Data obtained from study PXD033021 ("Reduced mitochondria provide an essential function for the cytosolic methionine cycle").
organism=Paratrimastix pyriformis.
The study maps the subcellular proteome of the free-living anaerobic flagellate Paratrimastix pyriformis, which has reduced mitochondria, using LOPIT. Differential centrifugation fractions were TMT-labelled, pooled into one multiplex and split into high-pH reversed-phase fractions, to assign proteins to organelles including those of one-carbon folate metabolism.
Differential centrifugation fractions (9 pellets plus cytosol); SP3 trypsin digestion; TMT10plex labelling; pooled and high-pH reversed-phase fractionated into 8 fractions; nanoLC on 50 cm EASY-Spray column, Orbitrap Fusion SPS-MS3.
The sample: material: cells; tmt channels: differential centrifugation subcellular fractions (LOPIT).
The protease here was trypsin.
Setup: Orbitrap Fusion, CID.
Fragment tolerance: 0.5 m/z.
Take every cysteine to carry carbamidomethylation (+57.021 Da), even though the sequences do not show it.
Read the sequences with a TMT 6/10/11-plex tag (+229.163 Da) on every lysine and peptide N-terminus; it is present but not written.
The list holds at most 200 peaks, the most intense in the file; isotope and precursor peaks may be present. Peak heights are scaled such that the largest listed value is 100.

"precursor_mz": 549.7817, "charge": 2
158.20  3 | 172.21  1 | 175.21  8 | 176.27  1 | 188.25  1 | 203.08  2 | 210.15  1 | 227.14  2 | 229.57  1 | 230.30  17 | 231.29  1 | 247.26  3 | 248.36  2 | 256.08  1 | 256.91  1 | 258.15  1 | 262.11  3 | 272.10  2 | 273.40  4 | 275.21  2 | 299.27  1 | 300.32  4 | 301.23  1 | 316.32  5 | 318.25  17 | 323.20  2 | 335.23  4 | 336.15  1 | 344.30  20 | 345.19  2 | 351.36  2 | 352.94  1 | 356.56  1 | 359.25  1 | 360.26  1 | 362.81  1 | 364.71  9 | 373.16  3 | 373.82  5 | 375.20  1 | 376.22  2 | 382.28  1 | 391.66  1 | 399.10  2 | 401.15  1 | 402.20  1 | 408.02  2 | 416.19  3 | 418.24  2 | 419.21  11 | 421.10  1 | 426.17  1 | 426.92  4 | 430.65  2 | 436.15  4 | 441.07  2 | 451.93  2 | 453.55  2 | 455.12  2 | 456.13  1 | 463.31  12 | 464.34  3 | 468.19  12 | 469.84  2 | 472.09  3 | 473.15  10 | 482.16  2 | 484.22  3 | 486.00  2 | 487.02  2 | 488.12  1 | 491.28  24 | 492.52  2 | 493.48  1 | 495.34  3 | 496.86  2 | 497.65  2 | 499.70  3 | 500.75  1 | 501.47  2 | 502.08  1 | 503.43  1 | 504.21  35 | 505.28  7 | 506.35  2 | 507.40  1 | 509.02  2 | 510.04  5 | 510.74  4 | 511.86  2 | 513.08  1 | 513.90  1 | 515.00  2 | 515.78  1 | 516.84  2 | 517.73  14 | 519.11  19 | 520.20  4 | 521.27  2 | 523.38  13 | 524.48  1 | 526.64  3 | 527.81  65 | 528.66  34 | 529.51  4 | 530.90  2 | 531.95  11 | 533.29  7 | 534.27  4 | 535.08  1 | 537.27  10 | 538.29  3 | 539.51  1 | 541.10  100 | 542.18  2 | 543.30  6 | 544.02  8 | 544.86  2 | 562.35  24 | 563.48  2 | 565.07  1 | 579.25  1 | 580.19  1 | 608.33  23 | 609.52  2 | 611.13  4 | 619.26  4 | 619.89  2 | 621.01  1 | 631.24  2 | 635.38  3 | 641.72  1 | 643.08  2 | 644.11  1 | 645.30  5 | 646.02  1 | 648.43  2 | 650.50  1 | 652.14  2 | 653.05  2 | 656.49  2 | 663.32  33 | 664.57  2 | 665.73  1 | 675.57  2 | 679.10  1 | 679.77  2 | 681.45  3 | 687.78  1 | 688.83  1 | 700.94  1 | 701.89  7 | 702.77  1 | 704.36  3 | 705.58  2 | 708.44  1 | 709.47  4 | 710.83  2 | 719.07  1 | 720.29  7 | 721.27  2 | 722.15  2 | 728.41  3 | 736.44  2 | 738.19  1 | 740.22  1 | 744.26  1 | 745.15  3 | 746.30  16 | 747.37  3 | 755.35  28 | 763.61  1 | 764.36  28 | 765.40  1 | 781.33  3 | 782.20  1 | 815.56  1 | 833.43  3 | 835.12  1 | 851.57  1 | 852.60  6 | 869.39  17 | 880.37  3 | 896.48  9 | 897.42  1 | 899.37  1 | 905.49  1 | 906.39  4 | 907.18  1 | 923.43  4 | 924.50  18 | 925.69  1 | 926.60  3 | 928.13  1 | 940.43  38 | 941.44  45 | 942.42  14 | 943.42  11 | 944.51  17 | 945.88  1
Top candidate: NFATTCR
P(correct): 99%
Molecular formula: C43[13C]4H76N13[15N]O14S
Monoisotopic mass: 1097.5491 Da
Matched intensity: 34%
Protein: IPT/TIG domain protein (PAPYR_8378, A0ABQ8UD88)
Protein positions: 384-390
Observed mass: 1097.549 Da
Stretches of unproven order: none
Fragment assignments: 175.21 = y1, 316.32 = a1, 335.23 = y2, 344.30 = b1, 418.24 = y3-H2O, 419.21 = y3-NH3, 436.15 = y3, 463.31 = a2, 491.28 = b2, 537.27 = y4, 538.29 = y4 M+1, 541.10 = precursor-H2O++, 562.35 = b3, 563.48 = b3 M+1, 608.33 = y5, 609.52 = y5 M+1, 645.30 = b4-H2O, 663.32 = b4, 755.35 = y6, 764.36 = b5, 765.40 = b5 M+1, 896.48 = a6, 906.39 = b6-H2O, 924.50 = b6, 925.69 = b6 M+1